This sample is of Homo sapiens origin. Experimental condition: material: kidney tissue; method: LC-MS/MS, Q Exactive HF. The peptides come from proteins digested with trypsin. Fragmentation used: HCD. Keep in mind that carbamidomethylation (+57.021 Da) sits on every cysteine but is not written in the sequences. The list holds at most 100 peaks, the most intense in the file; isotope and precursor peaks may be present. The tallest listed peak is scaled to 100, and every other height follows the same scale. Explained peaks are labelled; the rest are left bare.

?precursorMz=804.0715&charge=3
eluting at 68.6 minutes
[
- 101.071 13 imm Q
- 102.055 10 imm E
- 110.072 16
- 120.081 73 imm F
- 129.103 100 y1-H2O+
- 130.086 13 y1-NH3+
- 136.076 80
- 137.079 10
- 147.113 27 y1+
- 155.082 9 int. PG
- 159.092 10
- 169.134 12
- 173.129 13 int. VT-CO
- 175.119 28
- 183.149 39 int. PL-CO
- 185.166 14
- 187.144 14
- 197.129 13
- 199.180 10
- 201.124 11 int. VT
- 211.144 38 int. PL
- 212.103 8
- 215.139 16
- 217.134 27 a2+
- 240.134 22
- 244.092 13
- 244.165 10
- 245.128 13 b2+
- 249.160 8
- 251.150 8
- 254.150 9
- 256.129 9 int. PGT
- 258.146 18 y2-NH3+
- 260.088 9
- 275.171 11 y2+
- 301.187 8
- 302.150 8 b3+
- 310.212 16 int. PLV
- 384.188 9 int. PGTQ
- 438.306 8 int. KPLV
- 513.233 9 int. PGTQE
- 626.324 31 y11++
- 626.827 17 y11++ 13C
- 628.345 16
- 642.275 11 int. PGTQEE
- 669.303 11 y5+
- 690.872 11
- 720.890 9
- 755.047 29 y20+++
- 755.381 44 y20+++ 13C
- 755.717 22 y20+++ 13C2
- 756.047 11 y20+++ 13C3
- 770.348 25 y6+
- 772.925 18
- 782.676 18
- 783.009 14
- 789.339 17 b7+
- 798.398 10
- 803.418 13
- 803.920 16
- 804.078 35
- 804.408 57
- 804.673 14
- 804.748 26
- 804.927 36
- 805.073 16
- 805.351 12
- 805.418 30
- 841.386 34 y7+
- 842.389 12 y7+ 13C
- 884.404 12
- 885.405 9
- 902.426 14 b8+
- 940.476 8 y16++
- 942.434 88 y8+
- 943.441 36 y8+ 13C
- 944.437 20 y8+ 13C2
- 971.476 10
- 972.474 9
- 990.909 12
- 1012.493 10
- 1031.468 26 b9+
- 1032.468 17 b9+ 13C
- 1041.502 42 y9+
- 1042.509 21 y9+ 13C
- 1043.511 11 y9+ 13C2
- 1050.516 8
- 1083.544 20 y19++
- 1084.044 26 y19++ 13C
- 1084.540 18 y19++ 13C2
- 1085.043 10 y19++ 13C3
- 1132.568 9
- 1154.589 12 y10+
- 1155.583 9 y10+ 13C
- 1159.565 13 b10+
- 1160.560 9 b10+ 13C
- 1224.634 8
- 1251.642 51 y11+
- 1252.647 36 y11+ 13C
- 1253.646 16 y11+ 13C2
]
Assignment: FPGTQEELEKPLVTATCSFQK, probability 98%
Mods: only the fixed ones | Calculated monoisotopic mass: 2409.1886 Da | Mass error: +1.7 ppm | Source protein: Exocyst complex component 3-like protein 4 (EXOC3L4, Q17RC7) | Position in protein: 496-516 | Species: Homo sapiens | Observed mass: 2409.193 Da